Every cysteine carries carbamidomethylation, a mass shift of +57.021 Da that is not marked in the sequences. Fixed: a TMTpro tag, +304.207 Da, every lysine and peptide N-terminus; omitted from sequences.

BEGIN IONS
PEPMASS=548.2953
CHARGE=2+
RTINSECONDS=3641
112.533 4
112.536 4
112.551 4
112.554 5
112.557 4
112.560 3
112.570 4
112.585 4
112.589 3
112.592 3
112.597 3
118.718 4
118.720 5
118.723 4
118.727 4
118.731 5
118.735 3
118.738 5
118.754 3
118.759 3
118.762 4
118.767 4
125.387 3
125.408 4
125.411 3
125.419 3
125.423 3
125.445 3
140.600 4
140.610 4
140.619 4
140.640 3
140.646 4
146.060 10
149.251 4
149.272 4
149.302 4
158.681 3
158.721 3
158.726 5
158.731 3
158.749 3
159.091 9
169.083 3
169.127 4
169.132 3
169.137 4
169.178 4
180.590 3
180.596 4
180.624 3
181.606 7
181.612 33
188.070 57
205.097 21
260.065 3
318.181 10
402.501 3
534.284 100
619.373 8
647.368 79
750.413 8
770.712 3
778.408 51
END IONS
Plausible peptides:
- GGDIMLW | 0.80
- anything else | 0.20
Assigned peaks: 159.091 (imm W); 205.097 (y1); 318.181 (y2); 534.284 (b3); 619.373 (a4); 647.368 (b4); 750.413 (a5); 778.408 (b5)

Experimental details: The sample was obtained from Homo sapiens. Sample details: material: Merkel cell carcinoma cells. Protein digestion was performed with trypsin. Peptides were fragmented with HCD and the spectra were recorded on Orbitrap Eclipse.